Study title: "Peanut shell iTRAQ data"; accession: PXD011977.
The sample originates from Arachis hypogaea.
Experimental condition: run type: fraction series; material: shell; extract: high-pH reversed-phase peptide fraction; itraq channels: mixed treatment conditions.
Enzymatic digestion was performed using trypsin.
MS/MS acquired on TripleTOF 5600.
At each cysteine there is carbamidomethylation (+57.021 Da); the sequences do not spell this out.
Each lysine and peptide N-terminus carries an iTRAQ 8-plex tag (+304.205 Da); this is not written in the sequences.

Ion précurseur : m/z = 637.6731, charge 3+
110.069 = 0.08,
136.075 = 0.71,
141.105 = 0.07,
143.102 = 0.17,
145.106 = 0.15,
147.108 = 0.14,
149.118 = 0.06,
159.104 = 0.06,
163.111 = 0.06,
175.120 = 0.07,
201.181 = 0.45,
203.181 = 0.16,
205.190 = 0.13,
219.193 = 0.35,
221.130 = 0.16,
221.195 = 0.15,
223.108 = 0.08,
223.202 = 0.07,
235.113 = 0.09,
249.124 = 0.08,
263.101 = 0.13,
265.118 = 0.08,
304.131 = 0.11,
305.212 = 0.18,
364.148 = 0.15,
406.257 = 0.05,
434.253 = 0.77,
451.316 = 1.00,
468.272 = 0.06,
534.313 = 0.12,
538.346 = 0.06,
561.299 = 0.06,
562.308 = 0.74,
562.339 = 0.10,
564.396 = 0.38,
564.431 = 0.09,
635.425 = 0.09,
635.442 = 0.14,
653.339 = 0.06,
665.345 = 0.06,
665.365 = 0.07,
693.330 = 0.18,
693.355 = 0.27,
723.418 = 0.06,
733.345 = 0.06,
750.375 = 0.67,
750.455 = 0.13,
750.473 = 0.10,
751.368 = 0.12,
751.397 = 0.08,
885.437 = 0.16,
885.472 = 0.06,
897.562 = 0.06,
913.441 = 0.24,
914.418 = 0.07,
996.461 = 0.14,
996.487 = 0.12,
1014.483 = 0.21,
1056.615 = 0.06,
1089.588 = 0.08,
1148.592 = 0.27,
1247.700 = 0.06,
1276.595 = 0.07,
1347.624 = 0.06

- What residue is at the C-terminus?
  Lysine, i.e. K.

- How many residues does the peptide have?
  Its length is 11 residues.

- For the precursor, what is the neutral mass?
  1909.997 Da, found by subtracting 1.00728 from the m/z and multiplying the difference by 3.

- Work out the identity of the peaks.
  451.316: y1, 434.253: b1, 562.308: b2, 136.075: immonium Y, 750.375: b4, 564.396: y2, 693.355: b3, 913.441: b5, 1014.483: b6, 305.212: tag ion, 221.130: TF-CO internal, 364.148: TFD internal, 635.442: y3, 263.101: FD internal, 534.313: a2, 996.487: b6-H2O, 750.473: y4, 265.118: YT internal, 249.124: TF internal, 1276.595: b8, 665.365: a3, 733.345: b4-NH3, 1347.624: b9, 406.257: a1

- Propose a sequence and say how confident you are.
  EQMGYTFDALK
Estimated confidence: 0.99

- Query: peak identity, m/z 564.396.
  The peak at m/z 564.396 is assigned to y2, which represents the last 2 residues (LK), charge 1+.

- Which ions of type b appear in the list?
  b1, b2, b3, b4, b5, b6, b8 and b9.

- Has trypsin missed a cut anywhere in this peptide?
  Missed sites: 0.